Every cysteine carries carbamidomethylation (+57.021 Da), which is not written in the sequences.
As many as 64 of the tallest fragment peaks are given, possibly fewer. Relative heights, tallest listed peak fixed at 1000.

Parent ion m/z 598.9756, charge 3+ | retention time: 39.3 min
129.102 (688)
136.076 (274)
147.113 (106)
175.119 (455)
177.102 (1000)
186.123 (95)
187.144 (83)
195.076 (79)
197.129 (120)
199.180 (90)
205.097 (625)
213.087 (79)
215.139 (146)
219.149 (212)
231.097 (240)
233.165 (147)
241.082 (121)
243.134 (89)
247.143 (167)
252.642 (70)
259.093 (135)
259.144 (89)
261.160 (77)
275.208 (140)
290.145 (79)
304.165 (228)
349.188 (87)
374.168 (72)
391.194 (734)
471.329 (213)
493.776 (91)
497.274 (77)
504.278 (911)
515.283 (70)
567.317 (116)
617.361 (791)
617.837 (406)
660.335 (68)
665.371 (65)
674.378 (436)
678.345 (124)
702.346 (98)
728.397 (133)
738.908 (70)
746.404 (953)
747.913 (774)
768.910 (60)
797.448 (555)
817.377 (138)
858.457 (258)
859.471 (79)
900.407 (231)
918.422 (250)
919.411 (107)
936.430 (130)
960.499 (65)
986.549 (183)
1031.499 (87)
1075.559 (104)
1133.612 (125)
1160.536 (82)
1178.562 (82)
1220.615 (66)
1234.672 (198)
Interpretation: EEYGKIDTIEIITDR
Probability: 0.99
Intensity explained: 46% | Bonds covered: 9 of 14 | Neutral mass: 1793.905 Da | Peptide ends: one end was not made by the enzyme
Assignments: 136.076 imm(Y) | 175.119 y1 | 186.123 int(GK) | 187.144 int(TI-CO) | 197.129 int(TI-H2O) | 215.139 int(TI) | 231.097 a2 | 241.082 b2-H2O | 243.134 int(IE) | 252.642 y4++ | 259.093 b2 | 290.145 y2 | 349.188 int(YGK) | 374.168 y3-NH3 | 391.194 y3 | 504.278 y4 | 617.361 y5 | 702.346 b6-H2O | 728.397 y6-H2O | 746.404 y6 | 768.910 y13++ | 817.377 b7-H2O | 918.422 b8-H2O | 919.411 b8-NH3 | 936.430 b8 | 1031.499 b9-H2O | 1075.559 y9 | 1160.536 b10-H2O | 1178.562 b10

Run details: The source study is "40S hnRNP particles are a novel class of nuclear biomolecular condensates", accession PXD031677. Sample: Homo sapiens. The proteins underwent trypsin digestion.